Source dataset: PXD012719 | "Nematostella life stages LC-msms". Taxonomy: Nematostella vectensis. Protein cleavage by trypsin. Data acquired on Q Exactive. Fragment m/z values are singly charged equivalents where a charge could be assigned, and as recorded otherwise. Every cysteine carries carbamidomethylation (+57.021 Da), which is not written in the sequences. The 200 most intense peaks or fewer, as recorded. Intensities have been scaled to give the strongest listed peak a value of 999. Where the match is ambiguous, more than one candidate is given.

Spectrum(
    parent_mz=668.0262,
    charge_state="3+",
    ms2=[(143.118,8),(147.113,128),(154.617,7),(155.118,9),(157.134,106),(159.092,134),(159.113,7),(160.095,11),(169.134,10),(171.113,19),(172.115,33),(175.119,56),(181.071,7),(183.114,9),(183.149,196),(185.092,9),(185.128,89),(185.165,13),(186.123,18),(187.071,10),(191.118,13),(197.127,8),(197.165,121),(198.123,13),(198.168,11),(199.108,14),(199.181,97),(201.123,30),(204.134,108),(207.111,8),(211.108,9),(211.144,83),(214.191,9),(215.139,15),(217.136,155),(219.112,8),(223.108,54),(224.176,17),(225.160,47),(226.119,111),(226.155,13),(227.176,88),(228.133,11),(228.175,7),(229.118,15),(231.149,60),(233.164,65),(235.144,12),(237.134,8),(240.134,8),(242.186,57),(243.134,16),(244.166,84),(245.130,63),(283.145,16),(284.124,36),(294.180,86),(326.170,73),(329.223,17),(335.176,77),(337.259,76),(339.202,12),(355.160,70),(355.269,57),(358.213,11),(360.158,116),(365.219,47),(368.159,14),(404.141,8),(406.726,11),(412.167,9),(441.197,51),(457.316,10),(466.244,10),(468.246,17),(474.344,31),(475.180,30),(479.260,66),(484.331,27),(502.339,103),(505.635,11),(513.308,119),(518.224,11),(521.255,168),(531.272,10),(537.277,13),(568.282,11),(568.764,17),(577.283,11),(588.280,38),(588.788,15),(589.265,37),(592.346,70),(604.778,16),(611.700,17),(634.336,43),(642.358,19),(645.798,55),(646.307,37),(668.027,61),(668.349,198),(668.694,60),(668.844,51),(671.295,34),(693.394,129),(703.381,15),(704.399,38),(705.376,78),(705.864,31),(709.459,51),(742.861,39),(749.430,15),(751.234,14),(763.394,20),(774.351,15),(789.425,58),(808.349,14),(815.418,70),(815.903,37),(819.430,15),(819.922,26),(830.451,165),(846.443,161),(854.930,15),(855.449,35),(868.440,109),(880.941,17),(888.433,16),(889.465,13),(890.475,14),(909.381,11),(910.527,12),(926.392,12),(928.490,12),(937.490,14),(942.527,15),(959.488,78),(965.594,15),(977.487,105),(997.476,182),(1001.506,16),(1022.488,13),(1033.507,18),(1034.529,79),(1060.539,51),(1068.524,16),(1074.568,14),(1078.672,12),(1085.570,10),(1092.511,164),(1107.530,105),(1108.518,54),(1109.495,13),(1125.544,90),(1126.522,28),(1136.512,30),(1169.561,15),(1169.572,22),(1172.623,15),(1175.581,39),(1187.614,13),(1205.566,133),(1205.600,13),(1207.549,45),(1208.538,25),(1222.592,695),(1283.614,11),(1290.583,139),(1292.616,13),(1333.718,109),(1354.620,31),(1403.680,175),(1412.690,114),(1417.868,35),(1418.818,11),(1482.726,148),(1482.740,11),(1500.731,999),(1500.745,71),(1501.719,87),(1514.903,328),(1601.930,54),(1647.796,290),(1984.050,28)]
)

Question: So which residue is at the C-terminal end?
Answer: Lysine, K.

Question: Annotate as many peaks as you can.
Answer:
y1: 147.113
b3-H2O 2+: 169.134
y3 2+: 183.114
a2: 214.191
b2-H2O: 224.176
b2-NH3: 225.160
y4 2+: 240.134
b2: 242.186
y2: 294.180
int PID: 326.170
b3-H2O: 337.259
b3: 355.269
int LFP: 358.213
y3: 365.219
y7-H2O 2+: 406.726
int PIDD: 441.197
a4: 474.344
y4: 479.260
b4-H2O: 484.331
b4: 502.339
y10 2+: 588.280
y5: 592.346
y11 2+: 645.798
precursor 3+: 668.027
y6: 693.394
b12 2+: 705.864
b14 2+: 819.430
y7: 830.451
b15-NH3 2+: 846.443
y15 2+: 880.941
b16 2+: 928.490
y16 2+: 937.490
b8: 942.527
y8: 959.488
y9: 1060.539
b10: 1172.623
y10: 1175.581
y11: 1290.583
y12: 1403.680
y13-H2O: 1482.726
y13: 1500.731
y14: 1647.796

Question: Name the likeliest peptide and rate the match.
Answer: KLLFPIDDTEHTLNAFK
Chance of being right: 0.99